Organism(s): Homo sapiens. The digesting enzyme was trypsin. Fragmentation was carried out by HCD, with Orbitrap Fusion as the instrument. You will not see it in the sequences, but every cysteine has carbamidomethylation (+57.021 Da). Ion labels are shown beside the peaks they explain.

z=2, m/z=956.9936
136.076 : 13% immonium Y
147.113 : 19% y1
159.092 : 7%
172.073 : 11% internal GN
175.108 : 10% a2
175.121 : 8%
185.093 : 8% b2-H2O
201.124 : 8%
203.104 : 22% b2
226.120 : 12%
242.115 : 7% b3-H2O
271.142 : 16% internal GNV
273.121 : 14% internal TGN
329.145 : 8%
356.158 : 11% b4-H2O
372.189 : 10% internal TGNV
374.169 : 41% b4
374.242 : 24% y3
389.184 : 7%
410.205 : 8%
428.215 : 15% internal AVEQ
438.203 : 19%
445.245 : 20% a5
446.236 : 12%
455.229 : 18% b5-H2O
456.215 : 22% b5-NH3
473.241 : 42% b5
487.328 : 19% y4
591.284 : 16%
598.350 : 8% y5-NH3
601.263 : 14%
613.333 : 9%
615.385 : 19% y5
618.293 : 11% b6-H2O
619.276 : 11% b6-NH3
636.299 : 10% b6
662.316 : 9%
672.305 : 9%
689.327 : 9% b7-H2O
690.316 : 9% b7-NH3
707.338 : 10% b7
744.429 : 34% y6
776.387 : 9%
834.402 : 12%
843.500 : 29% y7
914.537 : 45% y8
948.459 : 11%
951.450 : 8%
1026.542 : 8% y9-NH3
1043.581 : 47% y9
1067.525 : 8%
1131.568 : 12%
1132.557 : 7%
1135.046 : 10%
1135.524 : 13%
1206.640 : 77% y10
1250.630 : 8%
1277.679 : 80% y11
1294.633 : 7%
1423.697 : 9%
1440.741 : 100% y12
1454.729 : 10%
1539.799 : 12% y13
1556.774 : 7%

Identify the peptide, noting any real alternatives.
  TTGNVYAYEAVEQLNIK | 99%

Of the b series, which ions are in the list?
b2, b4, b5, b6 and b7.

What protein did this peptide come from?
RING-type E3 ubiquitin-protein ligase PPIL2 (PPIL2, Q13356), residues 121 to 137.